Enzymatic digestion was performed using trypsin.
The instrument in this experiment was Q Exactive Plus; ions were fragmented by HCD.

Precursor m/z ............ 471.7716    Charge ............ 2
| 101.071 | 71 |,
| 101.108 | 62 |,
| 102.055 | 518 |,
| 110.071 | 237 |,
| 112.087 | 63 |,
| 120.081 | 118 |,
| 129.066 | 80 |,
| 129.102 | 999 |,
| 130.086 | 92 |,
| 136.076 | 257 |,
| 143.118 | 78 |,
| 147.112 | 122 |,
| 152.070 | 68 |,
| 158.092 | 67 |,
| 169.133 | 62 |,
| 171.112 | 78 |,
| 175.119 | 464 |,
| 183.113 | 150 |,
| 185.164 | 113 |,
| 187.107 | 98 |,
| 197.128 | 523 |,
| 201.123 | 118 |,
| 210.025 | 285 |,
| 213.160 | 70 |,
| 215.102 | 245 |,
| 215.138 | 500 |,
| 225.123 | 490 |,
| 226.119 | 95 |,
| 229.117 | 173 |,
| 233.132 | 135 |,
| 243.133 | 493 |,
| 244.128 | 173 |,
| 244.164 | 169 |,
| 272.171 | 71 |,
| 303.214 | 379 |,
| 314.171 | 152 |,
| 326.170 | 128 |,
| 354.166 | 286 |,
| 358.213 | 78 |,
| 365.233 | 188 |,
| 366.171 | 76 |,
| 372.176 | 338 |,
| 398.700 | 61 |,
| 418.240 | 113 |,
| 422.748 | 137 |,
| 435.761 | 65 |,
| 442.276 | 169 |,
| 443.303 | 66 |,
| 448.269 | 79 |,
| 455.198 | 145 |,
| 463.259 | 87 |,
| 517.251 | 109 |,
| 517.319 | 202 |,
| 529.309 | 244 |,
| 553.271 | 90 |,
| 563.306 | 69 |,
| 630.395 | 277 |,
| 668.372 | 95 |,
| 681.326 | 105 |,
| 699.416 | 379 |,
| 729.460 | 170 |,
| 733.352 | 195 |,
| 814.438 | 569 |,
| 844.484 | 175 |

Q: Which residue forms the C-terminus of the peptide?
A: R, arginine.

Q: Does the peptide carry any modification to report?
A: None.

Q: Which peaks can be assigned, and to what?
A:
mz,ion
175.119,y(1)
442.276,y(4)
529.309,y(5)
699.416,y(7)
814.438,y(8)
244.128,b(2)
158.092,y(1)-NH3
226.119,b(2)-H2O
101.108,a(1)
463.259,precursor-NH3++
112.087,imm R-NH3

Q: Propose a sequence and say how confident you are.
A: KDGLSPLGR
Confidence in the match: 99%

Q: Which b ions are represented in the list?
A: b2.

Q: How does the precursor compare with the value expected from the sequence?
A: Calculated m/z: 471.7720; error: -0.8 ppm.

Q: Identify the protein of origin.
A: Glutaredoxin domain-containing protein (AXG93_3810s1140, A0A176VFE2), residues 29 to 37; the same sequence is also encoded elsewhere (other genes: 1).